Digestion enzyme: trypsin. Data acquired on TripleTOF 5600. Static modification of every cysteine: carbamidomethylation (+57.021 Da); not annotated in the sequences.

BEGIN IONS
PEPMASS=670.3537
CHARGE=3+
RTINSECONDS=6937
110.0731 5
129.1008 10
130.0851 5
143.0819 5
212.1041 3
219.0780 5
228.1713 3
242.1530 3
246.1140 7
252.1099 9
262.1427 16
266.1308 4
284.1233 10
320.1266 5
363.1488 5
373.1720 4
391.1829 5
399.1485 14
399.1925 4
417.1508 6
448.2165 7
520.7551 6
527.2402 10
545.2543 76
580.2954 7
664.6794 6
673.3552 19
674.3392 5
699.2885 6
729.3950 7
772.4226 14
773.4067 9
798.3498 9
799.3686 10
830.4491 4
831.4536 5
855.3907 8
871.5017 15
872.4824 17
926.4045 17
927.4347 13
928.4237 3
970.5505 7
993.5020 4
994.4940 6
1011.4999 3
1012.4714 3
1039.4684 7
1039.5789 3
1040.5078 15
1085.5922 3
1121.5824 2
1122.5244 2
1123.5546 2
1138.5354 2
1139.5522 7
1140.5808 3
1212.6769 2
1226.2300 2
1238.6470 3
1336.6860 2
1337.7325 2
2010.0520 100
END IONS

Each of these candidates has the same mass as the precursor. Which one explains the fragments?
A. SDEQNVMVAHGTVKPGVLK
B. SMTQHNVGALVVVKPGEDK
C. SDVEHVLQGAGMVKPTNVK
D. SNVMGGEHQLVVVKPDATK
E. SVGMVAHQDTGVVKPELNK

B, SMTQHNVGALVVVKPGEDK. In terms of matched b and y ions, the counts are 0 for A, 14 for B, 0 for C, 1 for D and 0 for E.

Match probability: 0.99
Peak annotations:
- y5, 545.25
- y6, 673.36
- b9, 926.40
- y2, 262.14
- y8, 871.50
- internal PGED, 399.15
- y7, 772.42
- y1-H2O, 129.10
- b5-H2O++, 284.12
- y5-H2O, 527.24
- internal HN, 252.11
- b7, 798.35
- b8, 855.39
- y9, 970.55
- b6, 699.29
- precursor-NH3+++, 664.68
- y1-NH3, 130.09
- b2, 219.08
- y3, 391.18
- imm(H), 110.07
- b3, 320.13
- y3-H2O, 373.17
- internal VK, 228.17
- b13, 1336.69